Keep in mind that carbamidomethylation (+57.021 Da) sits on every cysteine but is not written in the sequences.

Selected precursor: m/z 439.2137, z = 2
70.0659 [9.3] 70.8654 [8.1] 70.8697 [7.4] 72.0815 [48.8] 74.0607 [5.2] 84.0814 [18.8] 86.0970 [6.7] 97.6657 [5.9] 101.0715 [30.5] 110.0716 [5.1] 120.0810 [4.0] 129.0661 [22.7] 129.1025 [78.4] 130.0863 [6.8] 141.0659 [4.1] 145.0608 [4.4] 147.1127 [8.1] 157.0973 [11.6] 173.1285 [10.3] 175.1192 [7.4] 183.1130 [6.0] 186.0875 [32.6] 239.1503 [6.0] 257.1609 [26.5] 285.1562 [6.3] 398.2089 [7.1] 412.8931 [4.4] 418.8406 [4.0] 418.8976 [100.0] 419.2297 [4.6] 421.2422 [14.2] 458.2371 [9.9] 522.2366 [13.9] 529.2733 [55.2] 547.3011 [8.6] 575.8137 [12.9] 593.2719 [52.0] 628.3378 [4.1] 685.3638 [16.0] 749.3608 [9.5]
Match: GAGVAEMSR
Assignment confidence: favoured
Marked peaks: V immonium = 72.08 | a(2) = 101.07 | b(2) = 129.07 | y(1) = 175.12 | b(3) = 186.09 | a(4) = 257.16 | b(4) = 285.16 | y(4) = 522.24 | y(5) = 593.27 | y(7) = 749.36

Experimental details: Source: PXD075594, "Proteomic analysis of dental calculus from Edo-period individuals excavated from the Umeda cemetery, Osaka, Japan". Palaeoproteomic analysis of dental calculus from premodern commoners buried in an urban cemetery, used to identify dietary proteins and assess the accessibility of food items. Calculus from each individual was extracted separately, and EDTA and pellet fractions were analysed by LC-MS/MS alongside bone collagen stable isotope analysis. Calculus (<10 mg) decalcified with EDTA (Tryps-IN protocol); EDTA supernatant and washed pellet fractions digested with trypsin and Lys-C, C18 StageTip cleanup; LC-MS/MS on Orbitrap Q Exactive Plus. Conditions of this sample: organism: Homo sapiens; material: dental calculus (archaeological). Proteins were subjected to digestion with trypsin. Instrument used: Q Exactive Plus. Fragmentation used: HCD.